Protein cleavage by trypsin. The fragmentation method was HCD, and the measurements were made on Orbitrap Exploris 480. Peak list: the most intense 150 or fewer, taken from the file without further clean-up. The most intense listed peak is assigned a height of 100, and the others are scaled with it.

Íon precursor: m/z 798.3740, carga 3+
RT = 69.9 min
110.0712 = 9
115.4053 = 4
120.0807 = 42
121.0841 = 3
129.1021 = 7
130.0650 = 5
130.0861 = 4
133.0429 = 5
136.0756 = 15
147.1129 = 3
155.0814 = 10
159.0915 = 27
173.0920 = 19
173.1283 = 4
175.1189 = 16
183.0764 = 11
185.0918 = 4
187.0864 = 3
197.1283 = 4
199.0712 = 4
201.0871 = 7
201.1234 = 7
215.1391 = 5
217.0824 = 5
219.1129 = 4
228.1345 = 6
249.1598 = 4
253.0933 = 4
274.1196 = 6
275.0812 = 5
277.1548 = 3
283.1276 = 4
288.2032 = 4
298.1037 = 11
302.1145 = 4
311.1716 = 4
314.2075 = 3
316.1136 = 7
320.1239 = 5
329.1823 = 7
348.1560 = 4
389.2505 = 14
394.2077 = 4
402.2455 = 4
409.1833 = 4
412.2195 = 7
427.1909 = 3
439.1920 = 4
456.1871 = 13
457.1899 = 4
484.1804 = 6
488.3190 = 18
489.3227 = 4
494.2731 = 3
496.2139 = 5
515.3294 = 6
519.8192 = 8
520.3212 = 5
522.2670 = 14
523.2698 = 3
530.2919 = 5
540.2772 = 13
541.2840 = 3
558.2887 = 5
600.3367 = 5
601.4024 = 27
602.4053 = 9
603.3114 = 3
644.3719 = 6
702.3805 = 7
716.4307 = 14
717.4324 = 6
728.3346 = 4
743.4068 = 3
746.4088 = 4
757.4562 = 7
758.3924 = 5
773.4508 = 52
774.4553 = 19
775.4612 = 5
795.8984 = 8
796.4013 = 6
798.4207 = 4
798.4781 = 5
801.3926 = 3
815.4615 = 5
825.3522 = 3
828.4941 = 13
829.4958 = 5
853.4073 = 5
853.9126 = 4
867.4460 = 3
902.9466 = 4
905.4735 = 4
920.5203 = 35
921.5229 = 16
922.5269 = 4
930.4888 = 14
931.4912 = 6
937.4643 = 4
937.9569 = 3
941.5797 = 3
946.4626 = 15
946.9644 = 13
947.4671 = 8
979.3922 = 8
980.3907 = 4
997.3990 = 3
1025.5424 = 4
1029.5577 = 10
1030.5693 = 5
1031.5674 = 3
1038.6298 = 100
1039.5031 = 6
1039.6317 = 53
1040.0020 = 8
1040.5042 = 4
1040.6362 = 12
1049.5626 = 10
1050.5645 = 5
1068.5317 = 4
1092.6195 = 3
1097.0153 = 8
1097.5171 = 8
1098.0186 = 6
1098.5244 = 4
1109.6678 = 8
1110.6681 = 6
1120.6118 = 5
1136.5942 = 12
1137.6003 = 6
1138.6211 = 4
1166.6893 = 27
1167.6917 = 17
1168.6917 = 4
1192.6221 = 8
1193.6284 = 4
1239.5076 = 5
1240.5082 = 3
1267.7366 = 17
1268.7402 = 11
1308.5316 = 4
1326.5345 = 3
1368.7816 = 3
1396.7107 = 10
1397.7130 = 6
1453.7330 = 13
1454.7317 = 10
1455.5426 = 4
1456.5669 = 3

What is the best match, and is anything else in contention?
EADWSVDHGPYSEFGDLVTLR [0.99]

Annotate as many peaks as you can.
110.0712 imm H
120.0807 imm F
121.0841 imm F isotope
136.0756 imm Y
155.0814 int GP
159.0915 imm W
173.0920 a2
173.1283 int VT-CO
175.1189 y1
183.0764 b2-H2O
197.1283 int TL-H2O
199.0712 int SE-H2O
201.0871 b2
201.1234 int VT
215.1391 int TL
217.0824 int SE
253.0933 int DH
274.1196 int WS
288.2032 y2
298.1037 b3-H2O
302.1145 int DW
314.2075 int LVT
316.1136 b3
320.1239 int FGD
348.1560 int PYS
389.2505 y3
409.1833 int VDHG
439.1920 int SVDH
484.1804 b4-H2O
488.3190 y4
489.3227 y4 isotope
601.4024 y5
602.4053 y5 isotope
716.4307 y6
717.4324 y6 isotope
773.4508 y7
774.4553 y7 isotope
775.4612 y7 2nd isotope
795.8984 y14^2
796.4013 y14^2 isotope
853.4073 y15^2
853.9126 y15^2 isotope
902.9466 y16^2
920.5203 y8
921.5229 y8 isotope
922.5269 y8 2nd isotope
937.4643 y17-H2O^2
946.4626 y17^2
946.9644 y17^2 isotope
947.4671 y17^2 2nd isotope
979.3922 b9-H2O
980.3907 b9-H2O isotope
997.3990 b9
1039.5031 y18^2
1040.0020 y18^2 isotope
1040.5042 y18^2 2nd isotope
1049.5626 y9
1050.5645 y9 isotope
1097.0153 y19^2
1097.5171 y19^2 isotope
1098.0186 y19^2 2nd isotope
1098.5244 y19^2 3rd isotope
1136.5942 y10
1137.6003 y10 isotope
1239.5076 b11-H2O
1240.5082 b11-H2O isotope
1326.5345 b12-H2O
1396.7107 y12
1397.7130 y12 isotope
1453.7330 y13
1454.7317 y13 isotope

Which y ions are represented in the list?
y1, y2, y3, y4, y5, y6, y7, y8, y9, y10, y12, y13, y14, y15, y16, y17, y18 and y19.

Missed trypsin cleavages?
There are none.

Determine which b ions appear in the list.
b2, b3 and b9.

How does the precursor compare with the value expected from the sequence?
With a calculated m/z of 798.3730, the error comes to +1.3 ppm.